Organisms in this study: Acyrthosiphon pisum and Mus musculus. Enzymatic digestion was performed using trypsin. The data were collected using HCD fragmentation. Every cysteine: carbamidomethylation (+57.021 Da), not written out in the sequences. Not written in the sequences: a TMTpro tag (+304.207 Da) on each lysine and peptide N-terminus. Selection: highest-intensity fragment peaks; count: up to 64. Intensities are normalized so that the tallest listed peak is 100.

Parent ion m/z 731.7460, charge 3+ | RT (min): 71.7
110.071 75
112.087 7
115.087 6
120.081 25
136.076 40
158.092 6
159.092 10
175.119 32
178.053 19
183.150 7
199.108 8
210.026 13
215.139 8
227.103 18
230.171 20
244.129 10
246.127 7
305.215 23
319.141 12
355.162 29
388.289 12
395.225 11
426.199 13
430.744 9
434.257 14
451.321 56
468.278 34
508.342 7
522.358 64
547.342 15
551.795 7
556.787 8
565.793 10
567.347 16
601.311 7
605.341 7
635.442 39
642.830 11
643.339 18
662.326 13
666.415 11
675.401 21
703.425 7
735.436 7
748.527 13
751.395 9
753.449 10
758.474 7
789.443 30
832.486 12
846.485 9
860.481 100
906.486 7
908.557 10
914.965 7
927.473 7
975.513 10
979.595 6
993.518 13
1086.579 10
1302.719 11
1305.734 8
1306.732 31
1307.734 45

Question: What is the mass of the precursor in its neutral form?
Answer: M = (m/z − 1.00728) × 3 = 2192.216 Da.

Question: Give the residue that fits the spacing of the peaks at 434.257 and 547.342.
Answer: The residue mass of leucine or isoleucine (L/I) is 113.084, which matches the gap of 113.085.

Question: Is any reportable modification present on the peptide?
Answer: No, there is none to report.

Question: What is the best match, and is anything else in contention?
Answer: EIQNAPEQACLLAK (confidence 99%)

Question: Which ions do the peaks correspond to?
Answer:
ion	m/z
y1+	451.321
y2+	522.358
y3+	635.442
y4+	748.527
y5+	908.557
y6+	979.595
b1+	434.257
b2+	547.342
b3+	675.401
b4+	789.443
b5+	860.481
b7+	1086.579
a5+	832.486
int PEQ	355.162
int APEQ	426.199
intact tag	305.215